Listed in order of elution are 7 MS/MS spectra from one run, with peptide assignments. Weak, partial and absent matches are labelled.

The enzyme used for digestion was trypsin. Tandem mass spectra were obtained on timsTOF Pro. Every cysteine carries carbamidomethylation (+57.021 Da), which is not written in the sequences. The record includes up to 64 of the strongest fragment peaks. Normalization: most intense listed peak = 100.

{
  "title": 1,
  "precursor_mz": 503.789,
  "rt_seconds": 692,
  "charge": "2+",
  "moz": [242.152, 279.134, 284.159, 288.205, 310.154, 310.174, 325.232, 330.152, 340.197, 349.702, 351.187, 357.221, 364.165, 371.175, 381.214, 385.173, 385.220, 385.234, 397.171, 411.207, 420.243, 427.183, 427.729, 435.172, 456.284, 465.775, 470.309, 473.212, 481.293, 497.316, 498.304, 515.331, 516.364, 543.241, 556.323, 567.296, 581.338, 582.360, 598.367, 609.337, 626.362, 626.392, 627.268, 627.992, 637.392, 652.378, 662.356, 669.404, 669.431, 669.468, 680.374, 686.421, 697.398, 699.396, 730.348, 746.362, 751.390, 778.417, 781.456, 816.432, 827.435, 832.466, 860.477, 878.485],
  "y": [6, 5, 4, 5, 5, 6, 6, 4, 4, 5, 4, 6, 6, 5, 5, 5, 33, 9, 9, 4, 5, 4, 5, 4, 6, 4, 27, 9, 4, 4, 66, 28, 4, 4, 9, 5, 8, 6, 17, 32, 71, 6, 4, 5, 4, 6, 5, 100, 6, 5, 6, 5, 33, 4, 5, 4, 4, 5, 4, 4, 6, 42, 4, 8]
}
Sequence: RVEIQAYK
Estimated confidence: 90%
Modifications: none
Elemental formula: C45H75N13O13
Backbone bonds with an ion: 5 of 7
Annotated peaks: 669.40 -> a6 | 626.36 -> b5 | 498.30 -> b4 | 832.47 -> y7-H2O | 697.40 -> b6 | 385.22 -> b3 | 609.34 -> b5-NH3 | 470.31 -> a4 | 598.37 -> a5 | 242.15 -> internal IQ | 310.17 -> y2 | 357.22 -> a3 | 680.37 -> b6-NH3 | 381.21 -> y3 | 751.39 -> y6 | 340.20 -> b6-H2O++

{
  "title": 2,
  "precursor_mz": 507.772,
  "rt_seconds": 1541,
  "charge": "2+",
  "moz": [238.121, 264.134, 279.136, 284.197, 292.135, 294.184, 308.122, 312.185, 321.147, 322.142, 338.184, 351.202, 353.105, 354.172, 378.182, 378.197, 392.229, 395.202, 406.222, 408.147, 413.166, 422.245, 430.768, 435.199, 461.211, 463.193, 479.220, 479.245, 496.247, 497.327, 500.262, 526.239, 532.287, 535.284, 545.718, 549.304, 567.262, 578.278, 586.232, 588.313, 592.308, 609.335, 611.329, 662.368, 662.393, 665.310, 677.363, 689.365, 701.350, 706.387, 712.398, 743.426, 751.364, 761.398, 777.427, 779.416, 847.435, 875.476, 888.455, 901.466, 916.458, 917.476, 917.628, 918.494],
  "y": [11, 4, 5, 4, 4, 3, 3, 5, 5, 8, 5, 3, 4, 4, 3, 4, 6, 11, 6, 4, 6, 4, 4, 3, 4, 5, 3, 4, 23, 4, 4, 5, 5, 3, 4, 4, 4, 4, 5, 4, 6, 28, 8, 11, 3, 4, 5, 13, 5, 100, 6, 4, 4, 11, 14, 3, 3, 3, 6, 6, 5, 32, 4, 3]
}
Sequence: LHSGTMQLK
Estimated confidence: 30%
Annotated peaks: 496.25 -> b5 | 395.20 -> b4 | 901.47 -> y8 | 338.18 -> b3 | 677.36 -> y6 | 378.18 -> b7++

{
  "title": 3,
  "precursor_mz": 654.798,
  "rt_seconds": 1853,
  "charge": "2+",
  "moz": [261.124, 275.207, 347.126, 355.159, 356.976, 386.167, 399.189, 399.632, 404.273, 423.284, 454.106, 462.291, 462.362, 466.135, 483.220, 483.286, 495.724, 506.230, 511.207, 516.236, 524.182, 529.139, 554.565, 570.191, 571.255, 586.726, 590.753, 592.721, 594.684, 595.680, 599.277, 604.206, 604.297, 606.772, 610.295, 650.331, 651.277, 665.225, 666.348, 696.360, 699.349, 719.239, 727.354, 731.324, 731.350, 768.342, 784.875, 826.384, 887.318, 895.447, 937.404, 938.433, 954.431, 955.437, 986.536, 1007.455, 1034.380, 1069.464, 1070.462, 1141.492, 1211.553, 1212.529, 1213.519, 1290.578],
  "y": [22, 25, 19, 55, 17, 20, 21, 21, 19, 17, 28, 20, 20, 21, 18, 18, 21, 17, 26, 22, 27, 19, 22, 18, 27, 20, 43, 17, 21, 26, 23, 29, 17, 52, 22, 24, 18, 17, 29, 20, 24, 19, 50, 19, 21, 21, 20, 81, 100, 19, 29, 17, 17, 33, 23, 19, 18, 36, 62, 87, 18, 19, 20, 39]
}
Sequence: no confident match

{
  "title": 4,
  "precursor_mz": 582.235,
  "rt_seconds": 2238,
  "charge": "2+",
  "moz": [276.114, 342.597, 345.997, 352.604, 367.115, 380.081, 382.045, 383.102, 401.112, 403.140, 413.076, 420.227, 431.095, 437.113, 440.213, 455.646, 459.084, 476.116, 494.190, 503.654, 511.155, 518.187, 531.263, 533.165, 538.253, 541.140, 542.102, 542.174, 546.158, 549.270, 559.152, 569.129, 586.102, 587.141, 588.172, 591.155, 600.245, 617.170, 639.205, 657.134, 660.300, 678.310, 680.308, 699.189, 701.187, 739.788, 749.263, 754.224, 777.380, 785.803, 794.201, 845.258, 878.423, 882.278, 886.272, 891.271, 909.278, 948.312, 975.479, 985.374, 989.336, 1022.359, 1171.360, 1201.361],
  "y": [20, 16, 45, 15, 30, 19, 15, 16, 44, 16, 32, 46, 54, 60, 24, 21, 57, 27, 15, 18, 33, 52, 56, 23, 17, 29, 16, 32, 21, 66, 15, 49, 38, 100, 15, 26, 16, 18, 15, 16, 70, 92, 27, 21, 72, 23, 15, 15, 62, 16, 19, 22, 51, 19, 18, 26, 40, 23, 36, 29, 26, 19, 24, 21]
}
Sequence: [Gln->pyro-Glu]-QDQMEEGSTR
Estimated confidence: 55%
Annotated peaks: 678.31 -> y6 | 660.30 -> y6-H2O | 549.27 -> y5 | 420.23 -> y4 | 989.34 -> b9

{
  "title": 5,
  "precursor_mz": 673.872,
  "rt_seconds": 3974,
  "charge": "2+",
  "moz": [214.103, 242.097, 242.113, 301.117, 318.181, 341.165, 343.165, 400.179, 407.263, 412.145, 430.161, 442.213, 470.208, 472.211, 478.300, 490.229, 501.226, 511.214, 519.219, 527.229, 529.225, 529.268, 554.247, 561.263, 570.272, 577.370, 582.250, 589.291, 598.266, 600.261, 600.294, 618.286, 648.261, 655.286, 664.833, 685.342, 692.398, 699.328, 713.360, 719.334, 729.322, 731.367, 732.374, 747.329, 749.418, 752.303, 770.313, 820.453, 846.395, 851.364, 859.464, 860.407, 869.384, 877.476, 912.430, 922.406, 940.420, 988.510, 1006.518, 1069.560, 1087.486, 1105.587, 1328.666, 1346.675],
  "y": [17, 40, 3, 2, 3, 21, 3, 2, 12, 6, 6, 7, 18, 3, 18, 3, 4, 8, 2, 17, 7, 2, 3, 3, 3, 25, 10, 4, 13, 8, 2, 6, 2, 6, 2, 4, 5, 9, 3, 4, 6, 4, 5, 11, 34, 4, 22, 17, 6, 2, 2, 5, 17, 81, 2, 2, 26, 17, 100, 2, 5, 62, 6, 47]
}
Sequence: QDLIFNDILQK
Estimated confidence: 30%
Annotated peaks: 877.48 -> y7 | 846.40 -> b7 | 731.37 -> b6 | 713.36 -> b6-H2O | 600.29 -> b5-NH3 | 859.46 -> y7-H2O

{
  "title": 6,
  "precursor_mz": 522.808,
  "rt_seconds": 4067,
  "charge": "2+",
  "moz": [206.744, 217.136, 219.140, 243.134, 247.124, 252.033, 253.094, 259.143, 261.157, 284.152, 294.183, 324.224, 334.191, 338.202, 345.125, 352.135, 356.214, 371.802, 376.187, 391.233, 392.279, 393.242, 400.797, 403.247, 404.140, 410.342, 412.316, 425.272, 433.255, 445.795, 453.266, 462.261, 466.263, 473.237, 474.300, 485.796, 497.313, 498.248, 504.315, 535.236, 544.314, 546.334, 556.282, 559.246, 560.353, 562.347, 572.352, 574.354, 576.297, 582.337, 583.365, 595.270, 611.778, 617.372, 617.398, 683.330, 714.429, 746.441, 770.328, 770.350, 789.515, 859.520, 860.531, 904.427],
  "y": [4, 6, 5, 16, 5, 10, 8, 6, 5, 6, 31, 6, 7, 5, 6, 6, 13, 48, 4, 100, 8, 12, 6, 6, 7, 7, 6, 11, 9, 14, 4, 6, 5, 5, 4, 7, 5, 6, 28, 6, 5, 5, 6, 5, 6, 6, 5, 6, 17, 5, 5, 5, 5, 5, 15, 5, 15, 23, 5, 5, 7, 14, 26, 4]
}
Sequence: GQIEILPFK
Estimated confidence: 50%
Alternatives: GQIEIIPFK (50%)
Annotated peaks for the first candidate: 391.23 -> y3 | 294.18 -> y2 | 504.32 -> y4 | 746.44 -> y6 | 617.40 -> y5 | 859.52 -> y7 | 356.21 -> internal IEI | 324.22 -> internal ILP | 453.27 -> internal EILP

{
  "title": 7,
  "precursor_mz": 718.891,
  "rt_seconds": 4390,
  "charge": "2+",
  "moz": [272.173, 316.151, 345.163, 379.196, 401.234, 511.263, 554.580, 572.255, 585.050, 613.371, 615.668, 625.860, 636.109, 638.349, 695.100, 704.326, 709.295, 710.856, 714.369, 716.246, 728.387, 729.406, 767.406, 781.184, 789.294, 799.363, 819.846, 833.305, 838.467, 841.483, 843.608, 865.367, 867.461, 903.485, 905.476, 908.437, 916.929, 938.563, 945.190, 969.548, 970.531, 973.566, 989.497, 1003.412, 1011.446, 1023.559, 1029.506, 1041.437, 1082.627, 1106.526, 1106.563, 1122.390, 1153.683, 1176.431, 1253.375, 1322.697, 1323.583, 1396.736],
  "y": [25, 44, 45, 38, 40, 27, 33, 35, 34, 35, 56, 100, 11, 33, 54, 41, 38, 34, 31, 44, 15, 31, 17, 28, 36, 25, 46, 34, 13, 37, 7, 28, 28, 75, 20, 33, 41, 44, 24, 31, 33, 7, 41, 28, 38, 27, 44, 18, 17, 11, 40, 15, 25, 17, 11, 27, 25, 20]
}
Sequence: GEPALQLDEVLPR
Estimated confidence: 90%
Modifications: none
Elemental formula: C63H105N17O21
Backbone bonds with an ion: 8 of 12
Annotated peaks: 625.86 -> y11++ | 841.48 -> y7 | 613.37 -> y5 | 969.55 -> y8 | 272.17 -> y2 | 1153.68 -> y10 | 1082.63 -> y9 | 728.39 -> y6